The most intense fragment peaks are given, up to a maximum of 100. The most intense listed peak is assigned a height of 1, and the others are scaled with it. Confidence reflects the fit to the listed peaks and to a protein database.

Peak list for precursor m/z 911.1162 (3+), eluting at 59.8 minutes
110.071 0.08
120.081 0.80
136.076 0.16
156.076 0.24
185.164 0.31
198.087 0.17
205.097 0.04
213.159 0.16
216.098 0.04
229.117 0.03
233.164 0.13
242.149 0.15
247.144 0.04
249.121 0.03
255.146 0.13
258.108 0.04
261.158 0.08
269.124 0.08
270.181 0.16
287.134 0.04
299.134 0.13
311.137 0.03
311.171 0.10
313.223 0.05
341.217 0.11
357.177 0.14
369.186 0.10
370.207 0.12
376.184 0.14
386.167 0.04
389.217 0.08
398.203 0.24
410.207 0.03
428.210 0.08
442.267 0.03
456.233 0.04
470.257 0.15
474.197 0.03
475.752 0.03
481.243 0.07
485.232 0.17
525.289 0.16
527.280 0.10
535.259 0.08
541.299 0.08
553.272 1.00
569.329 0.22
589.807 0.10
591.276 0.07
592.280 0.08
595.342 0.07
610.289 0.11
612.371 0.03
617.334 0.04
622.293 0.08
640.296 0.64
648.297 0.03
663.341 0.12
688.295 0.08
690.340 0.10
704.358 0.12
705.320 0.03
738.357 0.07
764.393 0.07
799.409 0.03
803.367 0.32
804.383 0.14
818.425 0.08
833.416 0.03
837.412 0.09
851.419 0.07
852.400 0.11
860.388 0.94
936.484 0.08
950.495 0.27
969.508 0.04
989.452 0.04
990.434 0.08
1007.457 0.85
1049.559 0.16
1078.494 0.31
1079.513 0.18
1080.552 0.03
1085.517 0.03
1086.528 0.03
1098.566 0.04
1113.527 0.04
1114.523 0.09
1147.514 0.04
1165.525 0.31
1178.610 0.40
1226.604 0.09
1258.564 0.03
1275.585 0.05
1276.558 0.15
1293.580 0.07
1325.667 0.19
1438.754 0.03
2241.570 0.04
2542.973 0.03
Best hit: IVGAEVAYFVEFLQSAFGYSPSNVH - 99%
Calculated monoisotopic mass: 2730.3330 Da; Intensity explained: 76%; Taxon: Homo sapiens; Observed mass: 2730.327 Da; Order not fixed by the main ion series: I1-V2, A7-F9, P21-S22
Peak identities: 553.272 [y5+]; 860.388 [y8+]; 1007.457 [y9+]; 120.081 [F immonium]; 640.296 [y6+]; 1178.610 [b11+]; 803.367 [y7+]; 185.164 [a2+]; 1165.525 [y11+]; 1078.494 [y10+]; 950.495 [b9+]; 398.203 [internal PSNV]; 156.076 [y1+]; 569.329 [b6+]; 1325.667 [b12+]; 198.087 [internal QS-H2O]; 1049.559 [b10+]; 136.076 [Y immonium]; 213.159 [b2+]; 270.181 [b3+]; 470.257 [b5+]; 1276.558 [y12-NH3+]; 242.149 [internal LQ]; 376.184 [internal FVE]; 357.177 [internal VGAE]; 255.146 [y2+]; 299.134 [internal PSN]; 233.164 [internal FL-CO]; 341.217 [b4+]; 369.186 [y3+]; 261.158 [internal FL]; 535.259 [y5-H2O+]; 269.124 [internal QSA-H2O]; 990.434 [y9-NH3+]; 389.217 [internal FLQ]; 622.293 [y6-H2O+]; 110.071 [H immonium]; 481.243 [internal VAYF]; 1293.580 [y12+]; 313.223 [a4+]; 1275.585 [y12-H2O+]; 216.098 [internal QS]; 989.452 [y9-H2O+]; 386.167 [internal SPSN]; 1147.514 [y11-H2O+]; 258.108 [internal GAE]; 247.144 [internal FV]; 287.134 [internal QSA]; 205.097 [internal FG]; 410.207 [internal YFV]; 442.267 [a5+]; 311.137 [internal YF]; 229.117 [internal EV]; 1438.754 [b13+]

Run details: This sample is of Homo sapiens origin. Precursor fragmentation: HCD.